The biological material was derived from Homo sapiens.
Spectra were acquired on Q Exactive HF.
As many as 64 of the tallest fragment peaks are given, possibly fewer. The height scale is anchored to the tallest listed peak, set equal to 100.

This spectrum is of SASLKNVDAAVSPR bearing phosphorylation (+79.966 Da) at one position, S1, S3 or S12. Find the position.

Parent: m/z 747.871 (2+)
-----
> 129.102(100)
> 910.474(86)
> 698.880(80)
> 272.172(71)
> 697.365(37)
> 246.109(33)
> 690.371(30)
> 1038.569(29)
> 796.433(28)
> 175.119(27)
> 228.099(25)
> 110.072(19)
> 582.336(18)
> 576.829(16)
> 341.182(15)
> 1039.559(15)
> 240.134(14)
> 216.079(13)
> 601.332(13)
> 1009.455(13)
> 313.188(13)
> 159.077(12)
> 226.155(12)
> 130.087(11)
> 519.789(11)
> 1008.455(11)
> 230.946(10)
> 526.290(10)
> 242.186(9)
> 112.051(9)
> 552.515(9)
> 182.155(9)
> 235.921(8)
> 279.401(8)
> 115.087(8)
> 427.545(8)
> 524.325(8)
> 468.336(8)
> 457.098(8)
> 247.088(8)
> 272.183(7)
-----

There is a fit between b3 at 246.109, b6 at 601.332 and y9 at 1008.455 and S12, and none between b3 at 246.109, b6 at 601.332 and y9 at 1008.455 and S3. The observation of b2 at 159.077, b3 at 246.109 and b6 at 601.332 is consistent with S12 and inconsistent with S1. The location is S12: SASLKNVDAAVS(+79.97)PR.

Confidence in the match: very strong
Matched peaks: 175.119 y1, 272.172 y2, 1008.455 y9, 159.077 b2, 246.109 b3, 601.332 b6, 582.336 y6-98, 697.365 y7-98, 796.433 y8-98, 910.474 y9-98, 228.099 b3-18, 341.182 b4-18, 1038.569 b11-18, 519.789 b11-18^2, 698.880 parent-98^2, 242.186 internal-LK, 1009.455 y9 13C, 1039.559 b11-18 13C